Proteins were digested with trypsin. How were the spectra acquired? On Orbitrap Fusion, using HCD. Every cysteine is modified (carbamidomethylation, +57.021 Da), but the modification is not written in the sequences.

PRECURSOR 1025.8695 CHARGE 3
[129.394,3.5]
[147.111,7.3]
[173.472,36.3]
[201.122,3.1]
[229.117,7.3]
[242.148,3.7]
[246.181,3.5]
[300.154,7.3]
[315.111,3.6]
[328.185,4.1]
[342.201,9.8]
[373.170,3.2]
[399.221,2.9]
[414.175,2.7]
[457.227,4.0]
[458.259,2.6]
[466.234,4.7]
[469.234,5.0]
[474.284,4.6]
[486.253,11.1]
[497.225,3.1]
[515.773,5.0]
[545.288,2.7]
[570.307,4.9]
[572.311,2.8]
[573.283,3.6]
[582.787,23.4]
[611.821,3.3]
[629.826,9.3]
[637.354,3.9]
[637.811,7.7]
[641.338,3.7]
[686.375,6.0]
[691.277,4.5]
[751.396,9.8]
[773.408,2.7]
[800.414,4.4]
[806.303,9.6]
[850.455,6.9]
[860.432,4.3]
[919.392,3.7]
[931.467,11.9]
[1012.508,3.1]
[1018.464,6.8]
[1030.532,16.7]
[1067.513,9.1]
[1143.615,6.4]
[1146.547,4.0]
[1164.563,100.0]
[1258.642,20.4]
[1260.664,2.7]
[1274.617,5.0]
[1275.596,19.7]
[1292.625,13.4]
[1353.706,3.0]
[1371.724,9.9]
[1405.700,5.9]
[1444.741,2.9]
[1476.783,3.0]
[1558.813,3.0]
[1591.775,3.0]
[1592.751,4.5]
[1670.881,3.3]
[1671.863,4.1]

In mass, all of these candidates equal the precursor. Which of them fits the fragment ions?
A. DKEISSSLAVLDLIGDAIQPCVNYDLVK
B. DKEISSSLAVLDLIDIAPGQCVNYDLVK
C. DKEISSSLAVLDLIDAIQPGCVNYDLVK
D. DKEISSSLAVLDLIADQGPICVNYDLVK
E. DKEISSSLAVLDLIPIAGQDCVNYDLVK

(C)
Counting the matched b and y ions gives 21 for A, 23 for B, 28 for C, 23 for D and 21 for E.

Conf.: 99%
Peak assignments:
mz,ion
147.111,y1
246.181,y2
474.284,y4
637.354,y5
751.396,y6
850.455,y7
1067.513,y9
1164.563,y10
582.787,y10^2+
1292.625,y11
1405.700,y12
1591.775,y14
373.170,b3
486.253,b4
573.283,b5
860.432,b8
931.467,b9
466.234,b9^2+
1030.532,b10
515.773,b10^2+
1143.615,b11
572.311,b11^2+
1258.642,b12
629.826,b12^2+
1371.724,b13
686.375,b13^2+
800.414,b15^2+
1670.881,b16
1146.547,y10-H2O
1274.617,y11-H2O
1275.596,y11-NH3
637.811,y11-H2O^2+
469.234,b4-NH3
457.227,b9-H2O^2+
1012.508,b10-H2O
1353.706,b13-H2O
458.259,a4
545.288,a5
201.122,internal IS
229.117,internal LD
242.148,internal IQ
300.154,internal IDA
315.111,internal PGC
328.185,internal VLD
342.201,internal LDL
399.221,internal AVLD
414.175,internal PGCV